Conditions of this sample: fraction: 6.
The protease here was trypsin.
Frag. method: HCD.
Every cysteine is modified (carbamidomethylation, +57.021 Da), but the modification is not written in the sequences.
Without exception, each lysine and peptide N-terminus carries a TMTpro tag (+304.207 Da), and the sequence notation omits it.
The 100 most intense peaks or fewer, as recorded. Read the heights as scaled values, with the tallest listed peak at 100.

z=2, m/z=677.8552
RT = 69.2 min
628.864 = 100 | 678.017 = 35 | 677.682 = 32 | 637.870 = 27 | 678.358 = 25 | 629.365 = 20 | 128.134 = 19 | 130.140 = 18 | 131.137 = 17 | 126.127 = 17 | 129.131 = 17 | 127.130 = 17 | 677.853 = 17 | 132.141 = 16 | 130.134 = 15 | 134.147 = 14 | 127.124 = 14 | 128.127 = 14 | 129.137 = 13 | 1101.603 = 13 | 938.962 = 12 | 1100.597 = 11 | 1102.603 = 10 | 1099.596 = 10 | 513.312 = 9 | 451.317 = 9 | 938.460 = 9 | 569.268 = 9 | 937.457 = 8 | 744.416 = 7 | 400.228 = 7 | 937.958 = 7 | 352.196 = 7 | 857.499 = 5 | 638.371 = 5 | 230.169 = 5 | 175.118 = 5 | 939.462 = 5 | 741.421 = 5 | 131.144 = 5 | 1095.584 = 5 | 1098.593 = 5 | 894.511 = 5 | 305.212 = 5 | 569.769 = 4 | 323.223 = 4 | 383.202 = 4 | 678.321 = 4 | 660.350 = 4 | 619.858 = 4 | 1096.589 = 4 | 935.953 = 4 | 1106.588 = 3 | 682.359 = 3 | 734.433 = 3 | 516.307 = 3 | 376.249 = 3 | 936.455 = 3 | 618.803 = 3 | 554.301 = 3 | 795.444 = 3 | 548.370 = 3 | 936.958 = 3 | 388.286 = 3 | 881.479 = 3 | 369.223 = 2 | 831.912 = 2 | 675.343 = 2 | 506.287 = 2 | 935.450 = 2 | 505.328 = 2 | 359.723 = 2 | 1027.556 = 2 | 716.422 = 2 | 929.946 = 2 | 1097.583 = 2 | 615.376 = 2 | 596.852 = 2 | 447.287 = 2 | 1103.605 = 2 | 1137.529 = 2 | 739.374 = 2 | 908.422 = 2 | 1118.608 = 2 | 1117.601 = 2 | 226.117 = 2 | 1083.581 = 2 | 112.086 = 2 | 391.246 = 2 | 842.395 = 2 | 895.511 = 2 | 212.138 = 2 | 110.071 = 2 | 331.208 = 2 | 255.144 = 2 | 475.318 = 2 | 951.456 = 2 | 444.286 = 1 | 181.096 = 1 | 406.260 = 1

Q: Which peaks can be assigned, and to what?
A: [(112.086, "immonium R-17"), (126.127, "reporter ion"), (127.124, "reporter ion"), (127.130, "reporter ion"), (128.127, "reporter ion"), (128.134, "reporter ion"), (129.131, "reporter ion"), (129.137, "reporter ion"), (130.134, "reporter ion"), (130.140, "reporter ion"), (131.137, "reporter ion"), (131.144, "reporter ion"), (132.141, "reporter ion"), (134.147, "reporter ion"), (175.118, "y1"), (305.212, "whole tag"), (376.249, "b1"), (383.202, "y3-17"), (400.228, "y3"), (447.287, "b2"), (513.312, "y4"), (516.307, "b3-98"), (615.376, "b4-98"), (628.864, "p-98^2"), (629.365, "p-98^2+i"), (677.853, "p^2"), (678.358, "p^2+i"), (741.421, "y6"), (744.416, "b5-98"), (842.395, "b5"), (857.499, "b6-98"), (881.479, "y8-98"), (908.422, "y7")]

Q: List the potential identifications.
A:
- AAS[Phospho]VELPQR (0.99)

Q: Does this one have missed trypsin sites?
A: No site was missed.

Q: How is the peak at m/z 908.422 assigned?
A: mz=908.422; ion=y7; description=the last 7 residues (SVELPQR), charge 1+

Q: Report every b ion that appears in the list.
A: b1, b2 and b5.

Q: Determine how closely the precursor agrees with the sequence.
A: The computed m/z is 677.8562; the error is therefore -1.5 ppm.